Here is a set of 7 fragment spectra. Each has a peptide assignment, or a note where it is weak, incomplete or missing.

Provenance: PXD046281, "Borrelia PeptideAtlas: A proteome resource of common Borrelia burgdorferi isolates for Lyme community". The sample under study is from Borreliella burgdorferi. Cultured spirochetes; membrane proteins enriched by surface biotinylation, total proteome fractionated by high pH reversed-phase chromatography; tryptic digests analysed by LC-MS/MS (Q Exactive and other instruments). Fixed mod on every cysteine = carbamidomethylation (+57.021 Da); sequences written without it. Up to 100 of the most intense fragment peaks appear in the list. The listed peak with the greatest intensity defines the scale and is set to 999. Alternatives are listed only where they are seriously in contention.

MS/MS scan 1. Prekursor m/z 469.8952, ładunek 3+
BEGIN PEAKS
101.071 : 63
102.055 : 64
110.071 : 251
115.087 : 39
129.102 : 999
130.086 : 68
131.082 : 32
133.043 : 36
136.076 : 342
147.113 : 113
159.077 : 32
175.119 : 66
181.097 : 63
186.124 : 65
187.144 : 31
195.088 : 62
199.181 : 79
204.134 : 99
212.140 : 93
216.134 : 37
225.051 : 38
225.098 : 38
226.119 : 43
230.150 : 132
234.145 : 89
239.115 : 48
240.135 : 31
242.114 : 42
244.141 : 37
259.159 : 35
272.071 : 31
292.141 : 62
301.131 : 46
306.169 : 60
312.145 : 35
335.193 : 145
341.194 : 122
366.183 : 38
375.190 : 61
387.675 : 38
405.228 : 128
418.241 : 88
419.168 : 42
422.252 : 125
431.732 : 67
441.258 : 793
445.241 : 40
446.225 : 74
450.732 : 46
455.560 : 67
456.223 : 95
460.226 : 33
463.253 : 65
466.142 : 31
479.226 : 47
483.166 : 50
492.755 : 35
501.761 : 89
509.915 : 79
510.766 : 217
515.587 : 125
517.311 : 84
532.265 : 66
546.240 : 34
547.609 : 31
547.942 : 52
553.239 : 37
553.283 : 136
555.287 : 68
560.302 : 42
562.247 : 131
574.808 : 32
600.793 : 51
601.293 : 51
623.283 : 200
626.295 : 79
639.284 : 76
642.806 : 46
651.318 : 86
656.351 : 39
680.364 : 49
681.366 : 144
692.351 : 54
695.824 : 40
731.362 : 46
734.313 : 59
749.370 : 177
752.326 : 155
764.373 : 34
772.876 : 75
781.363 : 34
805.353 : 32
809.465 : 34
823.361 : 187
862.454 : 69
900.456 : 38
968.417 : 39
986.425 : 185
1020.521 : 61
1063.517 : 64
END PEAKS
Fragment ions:
ion	m/z
imm(H)	110.071
y1-H2O	129.102
y1-NH3	130.086
y1	147.113
y2-H2O	186.124
y2	204.134
y3	341.194
y7-H2O^2	366.183
y7^2	375.190
y8^2	431.732
y4	456.223
y10-H2O^2	501.761
y10^2	510.766
y5	555.287
y11^2	560.302
y6	692.351
y7-H2O	731.362
y7	749.370
y8	862.454
y10	1020.521
Likeliest peptide: (ac)-MN(deam)VGTIGHVDHGK
Match confidence: 99%
PTMs: acetylation on the N-terminus and deamidation on N2
Error: +1.8 ppm
Intensity explained: 31%
Bonds covered: 10 of 12
Residues the ladder does not order: M1-N2, G4-T5

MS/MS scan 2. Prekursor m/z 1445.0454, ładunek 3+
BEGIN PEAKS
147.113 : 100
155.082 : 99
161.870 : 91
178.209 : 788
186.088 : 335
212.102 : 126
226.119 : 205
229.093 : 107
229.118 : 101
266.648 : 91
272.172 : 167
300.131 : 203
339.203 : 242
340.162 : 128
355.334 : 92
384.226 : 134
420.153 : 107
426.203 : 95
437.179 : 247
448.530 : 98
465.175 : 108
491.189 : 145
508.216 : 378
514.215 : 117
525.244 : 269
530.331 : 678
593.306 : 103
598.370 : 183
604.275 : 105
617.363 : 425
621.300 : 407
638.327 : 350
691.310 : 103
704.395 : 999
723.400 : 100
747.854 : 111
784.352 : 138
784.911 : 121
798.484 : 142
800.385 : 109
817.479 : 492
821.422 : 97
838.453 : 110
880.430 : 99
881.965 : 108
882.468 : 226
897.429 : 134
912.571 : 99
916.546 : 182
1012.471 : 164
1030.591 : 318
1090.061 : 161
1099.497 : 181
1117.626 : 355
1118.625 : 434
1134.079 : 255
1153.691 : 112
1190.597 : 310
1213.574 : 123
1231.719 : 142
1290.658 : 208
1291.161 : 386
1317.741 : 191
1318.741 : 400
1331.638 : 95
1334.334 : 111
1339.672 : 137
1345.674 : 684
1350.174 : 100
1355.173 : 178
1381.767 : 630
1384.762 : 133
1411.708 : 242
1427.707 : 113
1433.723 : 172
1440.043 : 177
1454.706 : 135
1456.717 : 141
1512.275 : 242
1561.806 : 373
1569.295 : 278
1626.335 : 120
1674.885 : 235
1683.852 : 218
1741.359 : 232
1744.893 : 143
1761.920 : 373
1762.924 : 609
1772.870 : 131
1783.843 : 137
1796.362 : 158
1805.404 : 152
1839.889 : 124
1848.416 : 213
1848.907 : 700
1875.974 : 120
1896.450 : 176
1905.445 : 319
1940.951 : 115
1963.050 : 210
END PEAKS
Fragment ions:
ion	m/z
y1	147.113
b2	186.088
PGA internal	226.119
b3	300.131
PGAL internal	339.203
NPGA internal	340.162
PTGK internal	384.226
b5-NH3	437.179
b6-NH3	508.216
b6	525.244
y5	530.331
y6	617.363
b7-NH3	621.300
b7	638.327
y7	704.395
y8	817.479
y9	916.546
y10	1030.591
y11	1117.626
y11 iso1	1118.625
y23^2	1190.597
y25^2	1290.658
y25^2 iso1	1291.161
y13	1317.741
y26^2	1355.173
y27^2	1411.708
y15	1561.806
y30^2	1569.295
y16	1674.885
y17-NH3	1744.893
y17	1761.920
y17 iso1	1762.924
y34-NH3^2	1796.362
y35-NH3^2	1839.889
y35^2	1848.416
y35^2 iso1	1848.907
Likeliest peptide: ANNPGALSQDDIDSLLESIN(deam)SSESLSLDESLSNVISSPTGKK
Match confidence: 85%
Alternative assignments: ANNPGALSQDDIDSLLESINSSESLSLDESLSN(deam)VISSPTGKK (prob. 10%)
PTMs: deamidation on N20
Error: +3.8 ppm
Intensity explained: 52%
Bonds covered: 21 of 41
Residues the ladder does not order: A1-N2, P4-A6, S8-I12, D13-L15, S18-I19, N20-L25, D28-E29, S30-L31, P38-K41

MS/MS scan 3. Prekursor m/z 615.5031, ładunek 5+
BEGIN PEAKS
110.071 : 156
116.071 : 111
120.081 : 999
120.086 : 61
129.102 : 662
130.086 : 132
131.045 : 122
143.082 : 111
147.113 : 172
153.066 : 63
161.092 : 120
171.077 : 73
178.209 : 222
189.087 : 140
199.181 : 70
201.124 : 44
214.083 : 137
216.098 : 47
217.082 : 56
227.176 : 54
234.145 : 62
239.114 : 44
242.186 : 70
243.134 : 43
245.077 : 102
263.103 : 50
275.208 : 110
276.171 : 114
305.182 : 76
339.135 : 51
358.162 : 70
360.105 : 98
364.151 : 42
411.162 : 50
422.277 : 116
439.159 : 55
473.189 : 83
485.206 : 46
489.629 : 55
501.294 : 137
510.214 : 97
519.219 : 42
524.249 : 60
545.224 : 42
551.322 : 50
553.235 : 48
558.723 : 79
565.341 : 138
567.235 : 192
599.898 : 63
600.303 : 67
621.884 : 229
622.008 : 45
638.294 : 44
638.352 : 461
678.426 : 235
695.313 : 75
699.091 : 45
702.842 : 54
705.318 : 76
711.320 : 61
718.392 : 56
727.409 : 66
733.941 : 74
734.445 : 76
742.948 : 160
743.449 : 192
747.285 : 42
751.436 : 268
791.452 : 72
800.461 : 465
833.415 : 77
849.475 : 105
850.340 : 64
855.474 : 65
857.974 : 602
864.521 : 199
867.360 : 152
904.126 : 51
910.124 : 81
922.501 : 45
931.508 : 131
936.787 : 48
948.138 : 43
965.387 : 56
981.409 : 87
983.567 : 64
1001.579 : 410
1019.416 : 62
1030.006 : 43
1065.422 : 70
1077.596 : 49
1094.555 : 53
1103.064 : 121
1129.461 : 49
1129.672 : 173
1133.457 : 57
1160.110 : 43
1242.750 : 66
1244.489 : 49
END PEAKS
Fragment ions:
ion	m/z
imm(H)	110.071
imm(F)	120.081
y1-H2O	129.102
y1-NH3	130.086
y1	147.113
TN(deam)-CO internal	189.087
II-CO internal	199.181
IS internal	201.124
TN(deam) internal	217.082
II internal	227.176
TH internal	239.114
IK internal	242.186
EI internal	243.134
DE internal	245.077
FD internal	263.103
y2	275.208
FK internal	276.171
DEI internal	358.162
DDE internal	360.105
SEF internal	364.151
GDTH internal	411.162
y3	422.277
DDEI internal	473.189
y8^2	501.294
y4	551.322
y9^2	565.341
y10^2	621.884
y5	638.352
y11^2	678.426
y12-H2O^2	733.941
y12-H2O^2 iso1	734.445
y12^2	742.948
y12^2 iso1	743.449
y6	751.436
y13-H2O^2	791.452
y13^2	800.461
y14^2	857.974
y7	864.521
y24^3	910.124
y15-H2O^2	922.501
y15^2	931.508
y8-H2O	983.567
y8	1001.579
y19-NH3^2	1094.555
y19^2	1103.064
y9	1129.672
y10	1242.750
Likeliest peptide: (ac)-STN(deam)GDTHLGGDNFDDEIIKHLISEFKK
Match confidence: 60%
Alternative assignments: (ac)-STNGDTHLGGDNFDDEIIKHLISEFKK as its M+1 isotope (prob. 25%)

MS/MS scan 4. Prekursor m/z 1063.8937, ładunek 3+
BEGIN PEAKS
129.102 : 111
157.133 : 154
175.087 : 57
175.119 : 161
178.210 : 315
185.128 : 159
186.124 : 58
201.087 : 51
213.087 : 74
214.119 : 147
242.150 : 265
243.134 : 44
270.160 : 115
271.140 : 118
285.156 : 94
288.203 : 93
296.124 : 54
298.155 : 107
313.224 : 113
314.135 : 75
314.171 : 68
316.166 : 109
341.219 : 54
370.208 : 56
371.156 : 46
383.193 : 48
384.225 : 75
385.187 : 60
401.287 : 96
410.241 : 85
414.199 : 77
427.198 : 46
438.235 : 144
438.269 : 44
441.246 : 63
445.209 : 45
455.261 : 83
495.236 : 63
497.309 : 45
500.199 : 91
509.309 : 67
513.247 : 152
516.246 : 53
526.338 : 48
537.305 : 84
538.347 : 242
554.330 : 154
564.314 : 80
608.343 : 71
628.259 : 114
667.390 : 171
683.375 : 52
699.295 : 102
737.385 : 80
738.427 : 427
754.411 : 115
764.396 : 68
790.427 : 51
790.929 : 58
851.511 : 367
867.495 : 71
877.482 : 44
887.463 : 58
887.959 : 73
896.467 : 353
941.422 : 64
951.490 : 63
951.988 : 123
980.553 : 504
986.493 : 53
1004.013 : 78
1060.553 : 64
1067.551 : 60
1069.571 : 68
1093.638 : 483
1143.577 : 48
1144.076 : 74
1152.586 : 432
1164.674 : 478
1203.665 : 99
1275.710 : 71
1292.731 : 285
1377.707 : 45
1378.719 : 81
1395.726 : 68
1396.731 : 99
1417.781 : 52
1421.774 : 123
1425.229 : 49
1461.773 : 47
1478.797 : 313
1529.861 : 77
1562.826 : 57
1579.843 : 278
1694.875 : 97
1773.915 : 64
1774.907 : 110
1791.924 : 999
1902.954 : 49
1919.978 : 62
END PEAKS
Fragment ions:
ion	m/z
a2	157.133
y1	175.119
b2	185.128
VN-CO internal	186.124
AE internal	201.087
PD internal	213.087
VN internal	214.119
b3	242.150
EL internal	243.134
GVN internal	271.140
NVA internal	285.156
y2	288.203
PDT-H2O internal	296.124
a4	313.224
PDT internal	314.135
AEL internal	314.171
LW(ox) internal	316.166
b4	341.219
GVNV internal	370.208
PDTG internal	371.156
LGVN internal	384.225
y3	401.287
NVAE internal	414.199
ELW(ox)-H2O internal	427.198
b5-NH3	438.235
ELW(ox) internal	445.209
b5	455.261
PDTGE internal	500.199
AELW(ox) internal	516.246
a6	526.338
b6-NH3	537.305
y4	538.347
b6	554.330
b7-NH3	608.343
PDTGEQ internal	628.259
y5	667.390
b8-NH3	737.385
y6	738.427
b8	754.411
y14^2	790.427
y14^2 iso1	790.929
y7	851.511
b9	867.495
y16-H2O^2	887.463
y16-NH3^2	887.959
y16^2	896.467
y17-H2O^2	951.490
y17-NH3^2	951.988
y8	980.553
y18^2	1004.013
y19^2	1060.553
b10	1069.571
y9	1093.638
y20-H2O^2	1152.586
y10	1164.674
y11-NH3	1275.710
y11	1292.731
y12	1421.774
y13-NH3	1461.773
y13	1478.797
y14-NH3	1562.826
y14	1579.843
y15	1694.875
y16-H2O	1773.915
y16-NH3	1774.907
y16	1791.924
y17-NH3	1902.954
y17	1919.978
Likeliest peptide: ALGVNVAELW(ox)LSQPDTGEQALEIAEHLIR as its M+1 isotope
Match confidence: 99%
PTMs: oxidation on W10
Intensity explained: 80%
Bonds covered: 26 of 28
Residues the ladder does not order: A1-L2, A7-E8

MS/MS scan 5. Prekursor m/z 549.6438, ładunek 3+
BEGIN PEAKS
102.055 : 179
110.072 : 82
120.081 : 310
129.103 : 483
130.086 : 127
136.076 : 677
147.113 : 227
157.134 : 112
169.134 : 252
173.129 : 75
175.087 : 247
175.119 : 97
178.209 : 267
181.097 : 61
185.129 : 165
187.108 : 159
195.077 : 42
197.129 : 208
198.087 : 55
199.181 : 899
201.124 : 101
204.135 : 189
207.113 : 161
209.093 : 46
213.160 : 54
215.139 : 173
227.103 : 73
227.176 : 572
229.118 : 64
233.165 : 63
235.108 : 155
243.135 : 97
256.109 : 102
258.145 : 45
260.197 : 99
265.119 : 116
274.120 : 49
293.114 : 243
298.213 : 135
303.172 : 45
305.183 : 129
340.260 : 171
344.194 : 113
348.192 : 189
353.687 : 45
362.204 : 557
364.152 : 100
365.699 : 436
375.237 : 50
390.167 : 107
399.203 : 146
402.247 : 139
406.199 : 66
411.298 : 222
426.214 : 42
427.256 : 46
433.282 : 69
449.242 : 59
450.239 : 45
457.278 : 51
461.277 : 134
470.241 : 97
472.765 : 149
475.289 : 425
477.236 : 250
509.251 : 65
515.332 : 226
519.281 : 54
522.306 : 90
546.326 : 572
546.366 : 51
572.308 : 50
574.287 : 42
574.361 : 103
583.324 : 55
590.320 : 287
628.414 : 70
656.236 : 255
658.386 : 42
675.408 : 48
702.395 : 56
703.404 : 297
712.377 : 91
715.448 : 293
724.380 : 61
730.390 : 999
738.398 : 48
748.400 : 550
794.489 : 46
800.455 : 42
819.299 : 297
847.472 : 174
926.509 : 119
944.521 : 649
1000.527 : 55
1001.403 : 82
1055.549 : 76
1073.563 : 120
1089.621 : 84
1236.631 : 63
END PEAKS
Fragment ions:
ion	m/z
imm(E)	102.055
y1-H2O	129.103
y1-NH3	130.086
imm(Y)	136.076
y1	147.113
LA-CO internal	157.134
PV-CO internal	169.134
LA internal	185.129
y2-NH3	187.108
PV internal	197.129
a2	199.181
y2	204.135
AY-CO internal	207.113
EP-H2O internal	209.093
EP internal	227.103
b2	227.176
AY internal	235.108
YE-CO internal	265.119
W(ox)A internal	274.120
YE internal	293.114
ILA internal	298.213
y3	305.183
b3	340.260
y4-H2O	344.194
LAY internal	348.192
y4	362.204
AYE internal	364.152
y7-H2O^2	365.699
YEP internal	390.167
PVW(ox) internal	399.203
b4	411.298
y5-H2O	457.278
ILAY internal	461.277
PVW(ox)A internal	470.241
y9^2	472.765
y5	475.289
LAYE internal	477.236
y6	546.326
a5	546.366
b5	574.361
PVW(ox)AI internal	583.324
a6	675.408
b6	703.404
y7-H2O	730.390
y7	748.400
b7	800.455
y8	847.472
y9-H2O	926.509
y9	944.521
y10-H2O	1055.549
y10	1073.563
y11	1236.631
Likeliest peptide: IILAYEPVW(ox)AIGTGK
Match confidence: 99%
PTMs: oxidation on W9
Error: +1.0 ppm
Intensity explained: 72%
Bonds covered: 13 of 14
Residues the ladder does not order: none

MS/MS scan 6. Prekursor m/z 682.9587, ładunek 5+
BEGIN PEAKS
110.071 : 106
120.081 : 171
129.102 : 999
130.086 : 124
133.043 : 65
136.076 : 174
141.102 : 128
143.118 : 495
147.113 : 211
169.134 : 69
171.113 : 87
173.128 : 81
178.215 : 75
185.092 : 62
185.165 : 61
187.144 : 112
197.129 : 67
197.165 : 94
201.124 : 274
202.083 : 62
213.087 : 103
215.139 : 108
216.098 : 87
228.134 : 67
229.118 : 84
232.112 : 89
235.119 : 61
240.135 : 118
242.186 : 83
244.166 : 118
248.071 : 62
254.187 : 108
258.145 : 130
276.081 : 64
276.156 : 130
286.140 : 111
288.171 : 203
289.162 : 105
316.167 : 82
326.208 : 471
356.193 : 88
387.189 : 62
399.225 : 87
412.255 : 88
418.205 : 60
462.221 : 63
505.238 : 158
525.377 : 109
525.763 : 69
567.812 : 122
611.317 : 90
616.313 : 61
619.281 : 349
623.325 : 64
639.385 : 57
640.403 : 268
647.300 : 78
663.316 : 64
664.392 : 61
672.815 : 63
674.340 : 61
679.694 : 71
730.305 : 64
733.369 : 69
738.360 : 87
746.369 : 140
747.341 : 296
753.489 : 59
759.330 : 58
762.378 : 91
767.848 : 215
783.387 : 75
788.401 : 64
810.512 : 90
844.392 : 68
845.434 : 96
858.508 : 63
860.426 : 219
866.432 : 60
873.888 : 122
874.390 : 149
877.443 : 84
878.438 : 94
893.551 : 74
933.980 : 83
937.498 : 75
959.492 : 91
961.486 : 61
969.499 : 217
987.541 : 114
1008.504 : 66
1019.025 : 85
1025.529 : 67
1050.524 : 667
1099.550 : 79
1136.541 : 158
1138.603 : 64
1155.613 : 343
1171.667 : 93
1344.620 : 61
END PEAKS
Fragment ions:
ion	m/z
imm(H)	110.071
imm(C(cam))	133.043
b3-H2O^2	169.134
b2	242.186
b5-H2O^2	254.187
GID internal	286.140
y3	289.162
IQN internal	356.193
DLGT internal	387.189
IGID internal	399.225
y4	418.205
y5	505.238
b5	525.377
y6	619.281
b6	640.403
y19^3	679.694
y7	747.341
b7	753.489
b8	810.512
y16-CH4SO^2	845.434
y8	860.426
y16^2	877.443
b9-H2O	893.551
y17^2	933.980
y18-CH4SO^2	937.498
y9	959.492
y18^2	969.499
y19^2	1019.025
y11	1155.613
Likeliest peptide: KIIGIDLGTTNSCVAIM(ox)EHGKPVVIQNSEGGR as its M+1 isotope
Match confidence: 90%
PTMs: oxidation on M17
Intensity explained: 29%
Bonds covered: 17 of 31
Residues the ladder does not order: K1-I2, I3-I5, T9-C13, M17-K21, P22-V23, G30-R32

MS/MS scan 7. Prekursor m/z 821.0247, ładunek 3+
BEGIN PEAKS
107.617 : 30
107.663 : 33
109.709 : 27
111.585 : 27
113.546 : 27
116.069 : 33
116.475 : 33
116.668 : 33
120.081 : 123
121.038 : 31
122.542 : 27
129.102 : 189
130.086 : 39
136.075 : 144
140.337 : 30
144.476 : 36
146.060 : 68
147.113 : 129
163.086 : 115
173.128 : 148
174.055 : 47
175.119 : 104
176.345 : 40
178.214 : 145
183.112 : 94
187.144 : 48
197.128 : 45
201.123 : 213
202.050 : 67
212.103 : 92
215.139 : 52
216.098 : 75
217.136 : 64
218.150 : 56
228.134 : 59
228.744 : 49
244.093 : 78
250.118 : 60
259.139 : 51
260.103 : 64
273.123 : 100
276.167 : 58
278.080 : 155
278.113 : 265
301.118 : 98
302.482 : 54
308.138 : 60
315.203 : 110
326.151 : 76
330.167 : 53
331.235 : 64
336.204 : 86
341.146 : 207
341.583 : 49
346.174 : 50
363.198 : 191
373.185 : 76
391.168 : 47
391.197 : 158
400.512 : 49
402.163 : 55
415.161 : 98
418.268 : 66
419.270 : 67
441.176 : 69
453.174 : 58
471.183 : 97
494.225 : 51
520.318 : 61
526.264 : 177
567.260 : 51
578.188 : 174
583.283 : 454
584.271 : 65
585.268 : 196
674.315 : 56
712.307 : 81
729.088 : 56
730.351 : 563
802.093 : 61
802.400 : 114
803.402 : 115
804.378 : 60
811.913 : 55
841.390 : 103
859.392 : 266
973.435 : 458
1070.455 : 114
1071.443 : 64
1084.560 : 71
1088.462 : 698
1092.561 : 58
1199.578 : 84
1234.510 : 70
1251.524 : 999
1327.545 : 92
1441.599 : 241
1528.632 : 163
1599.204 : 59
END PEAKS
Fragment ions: nothing assigned
Likeliest peptide: none found